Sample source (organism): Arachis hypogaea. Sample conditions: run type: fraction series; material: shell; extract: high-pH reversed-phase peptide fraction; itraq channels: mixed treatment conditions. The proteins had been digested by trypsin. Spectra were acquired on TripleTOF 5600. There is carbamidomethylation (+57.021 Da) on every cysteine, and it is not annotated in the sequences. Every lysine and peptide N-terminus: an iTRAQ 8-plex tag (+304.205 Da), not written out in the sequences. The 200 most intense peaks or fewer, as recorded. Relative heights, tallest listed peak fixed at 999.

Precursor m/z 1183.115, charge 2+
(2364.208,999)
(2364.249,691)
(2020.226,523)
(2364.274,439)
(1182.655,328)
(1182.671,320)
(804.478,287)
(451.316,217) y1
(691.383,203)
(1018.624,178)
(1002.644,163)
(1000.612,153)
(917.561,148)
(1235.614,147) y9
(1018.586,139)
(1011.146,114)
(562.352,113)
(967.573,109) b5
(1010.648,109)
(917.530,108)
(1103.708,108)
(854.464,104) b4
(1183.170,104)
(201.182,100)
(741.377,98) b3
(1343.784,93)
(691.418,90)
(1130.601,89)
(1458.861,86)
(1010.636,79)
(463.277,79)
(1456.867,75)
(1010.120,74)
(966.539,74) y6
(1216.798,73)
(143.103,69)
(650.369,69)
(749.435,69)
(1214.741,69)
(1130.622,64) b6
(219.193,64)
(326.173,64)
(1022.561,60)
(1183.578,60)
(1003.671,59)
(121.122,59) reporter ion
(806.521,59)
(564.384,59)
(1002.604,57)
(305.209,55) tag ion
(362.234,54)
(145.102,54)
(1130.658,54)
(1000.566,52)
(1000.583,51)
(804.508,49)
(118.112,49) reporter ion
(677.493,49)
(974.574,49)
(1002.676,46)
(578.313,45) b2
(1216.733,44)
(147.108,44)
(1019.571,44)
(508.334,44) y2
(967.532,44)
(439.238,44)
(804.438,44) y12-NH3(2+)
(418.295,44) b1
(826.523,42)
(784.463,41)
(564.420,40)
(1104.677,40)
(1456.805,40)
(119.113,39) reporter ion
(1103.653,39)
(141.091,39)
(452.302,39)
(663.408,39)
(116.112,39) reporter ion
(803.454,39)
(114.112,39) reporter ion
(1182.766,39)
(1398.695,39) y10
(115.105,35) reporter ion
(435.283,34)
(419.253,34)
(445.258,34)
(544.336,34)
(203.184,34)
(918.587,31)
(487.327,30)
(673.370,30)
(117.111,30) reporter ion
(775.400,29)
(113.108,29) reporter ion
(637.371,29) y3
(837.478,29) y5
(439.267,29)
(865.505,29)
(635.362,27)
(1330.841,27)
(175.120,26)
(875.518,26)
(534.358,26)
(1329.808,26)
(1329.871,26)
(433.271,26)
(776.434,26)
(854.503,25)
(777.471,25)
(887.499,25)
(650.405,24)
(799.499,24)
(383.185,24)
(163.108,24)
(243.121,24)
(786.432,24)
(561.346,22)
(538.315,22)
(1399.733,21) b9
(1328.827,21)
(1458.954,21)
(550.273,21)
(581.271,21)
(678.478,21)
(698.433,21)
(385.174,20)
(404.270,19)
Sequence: ICYILYPGDESIEGK (prob. 90%)
Modifications: only the fixed ones; Explained intensity: 14%; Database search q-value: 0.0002; Stretches of unproven order: P7-D9, S11-I12